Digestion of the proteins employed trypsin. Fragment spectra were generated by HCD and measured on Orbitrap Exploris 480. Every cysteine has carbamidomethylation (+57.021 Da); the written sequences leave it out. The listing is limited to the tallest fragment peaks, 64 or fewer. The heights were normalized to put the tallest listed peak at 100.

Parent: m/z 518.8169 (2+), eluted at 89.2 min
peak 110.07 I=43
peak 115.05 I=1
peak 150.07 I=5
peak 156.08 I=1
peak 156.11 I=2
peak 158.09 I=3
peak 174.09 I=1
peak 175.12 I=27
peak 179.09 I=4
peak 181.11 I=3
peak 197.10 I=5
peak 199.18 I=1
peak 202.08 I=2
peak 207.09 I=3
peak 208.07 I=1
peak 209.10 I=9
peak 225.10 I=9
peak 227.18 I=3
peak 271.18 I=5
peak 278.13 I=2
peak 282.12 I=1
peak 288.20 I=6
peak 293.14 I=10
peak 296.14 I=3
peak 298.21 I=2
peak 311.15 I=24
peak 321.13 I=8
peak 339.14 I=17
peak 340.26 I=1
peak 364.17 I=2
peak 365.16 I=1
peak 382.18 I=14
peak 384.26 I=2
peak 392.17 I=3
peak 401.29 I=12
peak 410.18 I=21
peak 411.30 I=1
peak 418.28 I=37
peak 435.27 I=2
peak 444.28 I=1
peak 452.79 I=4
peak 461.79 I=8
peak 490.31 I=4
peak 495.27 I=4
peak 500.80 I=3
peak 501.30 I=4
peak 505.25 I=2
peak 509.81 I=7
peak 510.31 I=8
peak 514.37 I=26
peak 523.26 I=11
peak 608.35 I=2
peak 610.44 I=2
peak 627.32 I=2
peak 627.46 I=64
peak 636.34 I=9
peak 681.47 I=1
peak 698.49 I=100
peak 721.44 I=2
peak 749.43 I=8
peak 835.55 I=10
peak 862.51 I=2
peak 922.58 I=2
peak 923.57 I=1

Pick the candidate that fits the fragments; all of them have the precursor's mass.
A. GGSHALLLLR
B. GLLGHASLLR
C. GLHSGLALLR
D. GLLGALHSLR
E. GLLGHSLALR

Option A: GGSHALLLLR. Matched fragment ions of the b and y series: 19 for A, 7 for B, 7 for C, 5 for D and 5 for E.

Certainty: 99%
Peak annotations: 175.12 -> y1+; 288.20 -> y2+; 401.29 -> y3+; 514.37 -> y4+; 627.46 -> y5+; 698.49 -> y6+; 835.55 -> y7+; 418.28 -> y7++; 922.58 -> y8+; 461.79 -> y8++; 490.31 -> y9++; 115.05 -> b2+; 202.08 -> b3+; 339.14 -> b4+; 410.18 -> b5+; 523.26 -> b6+; 636.34 -> b7+; 749.43 -> b8+; 862.51 -> b9+; 158.09 -> y1-NH3+; 271.18 -> y2-NH3+; 384.26 -> y3-NH3+; 681.47 -> y6-NH3+; 452.79 -> y8-H2O++; 321.13 -> b4-H2O+; 392.17 -> b5-H2O+; 505.25 -> b6-H2O+; 174.09 -> a3+; 311.15 -> a4+; 382.18 -> a5+; 495.27 -> a6+; 608.35 -> a7+; 721.44 -> a8+; 509.81 -> prec-H2O++; 181.11 -> internal HA-CO; 197.10 -> internal SH-CO; 199.18 -> internal LL-CO; 207.09 -> internal SH-H2O; 209.10 -> internal HA; 225.10 -> internal SH; 227.18 -> internal LL; 278.13 -> internal SHA-H2O; 282.12 -> internal GSH; 296.14 -> internal SHA; 298.21 -> internal ALL; 340.26 -> internal LLL; 411.30 -> internal ALLL; 435.27 -> internal HALL; 110.07 -> imm. H; 510.31 -> prec-H2O++ M+1